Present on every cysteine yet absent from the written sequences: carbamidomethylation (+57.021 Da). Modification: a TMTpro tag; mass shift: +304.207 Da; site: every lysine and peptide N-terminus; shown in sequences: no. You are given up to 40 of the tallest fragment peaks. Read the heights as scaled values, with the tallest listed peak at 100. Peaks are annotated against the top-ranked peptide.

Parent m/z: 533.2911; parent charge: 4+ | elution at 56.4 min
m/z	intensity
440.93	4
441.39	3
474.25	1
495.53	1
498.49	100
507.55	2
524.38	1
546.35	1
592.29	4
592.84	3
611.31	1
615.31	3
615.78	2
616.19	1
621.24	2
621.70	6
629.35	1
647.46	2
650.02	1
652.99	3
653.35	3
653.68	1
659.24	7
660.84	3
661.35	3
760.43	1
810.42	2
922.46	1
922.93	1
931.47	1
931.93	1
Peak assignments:
660.84  y12^2
647.46  b4
Top hit: AGLTYHGYRPVPGTSLH, 90%
Precursor mass error: +0.5 ppm
Protein: O-methyltransferase (KY5_6672c, A0A291QIR9)
Residues: 320-336
Species: Streptomyces formicae
Precursor neutral mass: 2129.135 Da

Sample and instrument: The origin of the sample is Streptomyces formicae. Recorded for this sample: material: whole-cell biomass; medium: SFM agar; time: 5 days growth. Protease used: trypsin. Acquisition: CID on Orbitrap Eclipse. Fragment masses are of low resolution, good to about 0.5 m/z.